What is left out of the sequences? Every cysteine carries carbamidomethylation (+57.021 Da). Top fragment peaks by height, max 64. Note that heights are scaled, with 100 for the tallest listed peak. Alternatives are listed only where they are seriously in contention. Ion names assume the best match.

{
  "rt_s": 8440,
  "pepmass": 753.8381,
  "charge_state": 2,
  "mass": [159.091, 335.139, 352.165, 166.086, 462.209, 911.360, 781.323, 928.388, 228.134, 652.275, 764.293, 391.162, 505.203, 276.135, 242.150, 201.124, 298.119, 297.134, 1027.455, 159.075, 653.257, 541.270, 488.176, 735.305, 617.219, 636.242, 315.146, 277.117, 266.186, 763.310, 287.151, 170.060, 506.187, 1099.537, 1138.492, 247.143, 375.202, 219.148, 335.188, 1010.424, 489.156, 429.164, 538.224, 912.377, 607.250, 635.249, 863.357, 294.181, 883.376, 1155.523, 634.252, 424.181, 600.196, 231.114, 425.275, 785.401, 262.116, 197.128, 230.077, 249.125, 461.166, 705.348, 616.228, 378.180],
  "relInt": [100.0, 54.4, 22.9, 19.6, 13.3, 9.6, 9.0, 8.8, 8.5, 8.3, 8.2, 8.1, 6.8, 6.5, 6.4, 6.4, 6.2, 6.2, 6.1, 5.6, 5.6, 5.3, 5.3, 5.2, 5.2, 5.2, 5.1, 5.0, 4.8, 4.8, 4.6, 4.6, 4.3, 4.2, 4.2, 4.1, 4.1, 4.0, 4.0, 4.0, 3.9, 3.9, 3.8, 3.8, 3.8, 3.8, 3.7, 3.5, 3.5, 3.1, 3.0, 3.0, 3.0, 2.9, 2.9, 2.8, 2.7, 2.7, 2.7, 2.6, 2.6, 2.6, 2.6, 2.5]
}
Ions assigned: Imm-W = 159.091, y2 = 352.165, y1 = 166.086, b7-NH3 = 911.360, b6 = 781.323, b7 = 928.388, internal-VQ = 228.134, b5 = 652.275, b6-NH3 = 764.293, b3 = 391.162, b4 = 505.203, b2 = 276.135, b8 = 1027.455, b4-NH3 = 488.176, internal-QW = 315.146, internal-FE = 277.117, b6-H2O = 763.310, internal-QW-CO = 287.151, internal-DNFE = 506.187, b9-NH3 = 1138.492, internal-FV = 247.143, internal-FVQ = 375.202, internal-FV-CO = 219.148, b8-NH3 = 1010.424, b5-NH3 = 635.249, b9 = 1155.523, b5-H2O = 634.252, internal-DN = 230.077, internal-FE-CO = 249.125
Candidate peptides:
* FQDNFEFVQWF (99%)
Chemical formula: C75H91N15O19 | Theoretical neutral mass: 1505.6616 Da | Precursor error: +0.1 ppm | Explained intensity: 59% | Neutral mass: 1505.662 Da | Cleavage: one end was not made by the enzyme

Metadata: The sample comes from Cricetulus griseus. Experimental condition: strain: CHO-K1 (monoclonal antibody producing); material: cells; medium: SFM-II; treatment: 37 °C (no shift). Proteins were digested with trypsin. Precursors were fragmented using HCD; instrument: Orbitrap Eclipse.